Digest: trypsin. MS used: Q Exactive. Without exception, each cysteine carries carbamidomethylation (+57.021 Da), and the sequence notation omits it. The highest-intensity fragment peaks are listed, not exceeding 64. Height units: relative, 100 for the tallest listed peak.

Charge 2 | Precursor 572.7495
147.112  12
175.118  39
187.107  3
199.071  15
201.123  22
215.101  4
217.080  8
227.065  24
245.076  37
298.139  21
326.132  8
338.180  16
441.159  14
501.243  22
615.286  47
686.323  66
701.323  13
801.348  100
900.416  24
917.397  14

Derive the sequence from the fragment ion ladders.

The precursor m/z of 572.7495 at charge 2+ translates to a neutral mass of 1143.484 Da.

In the y series, reading runs from the C-terminus and begins at water plus a proton (19.018):
y1 175.118: +156.100 = R
y2 338.180: +163.062 = Y
y3 501.243: +163.063 = Y
y4 615.286: +114.043 = N
y5 686.323: +71.037 = A
y6 801.348: +115.025 = D
y7 900.416: +99.068 = V
Gap from the last y ion to MH+: 244.08 = a mass that would fit D + E, or M(+15.99) + P

These steps get as far as <gap 244.08>VDANYYR, leaving the gaps open.

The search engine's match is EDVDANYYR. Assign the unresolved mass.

ED accounts for the 244.08 gap (calc. 244.070).
Its calculated mass is 1143.483 Da, and the precursor gives 1143.484.

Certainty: high, 99%
What each peak is: 175.118 = y1, 338.180 = y2, 501.243 = y3, 615.286 = y4, 686.323 = y5, 801.348 = y6, 900.416 = y7, 245.076 = b2, 227.065 = b2-18, 326.132 = b3-18, 441.159 = b4-18, 217.080 = a2, 187.107 = int DV-28, 215.101 = int DV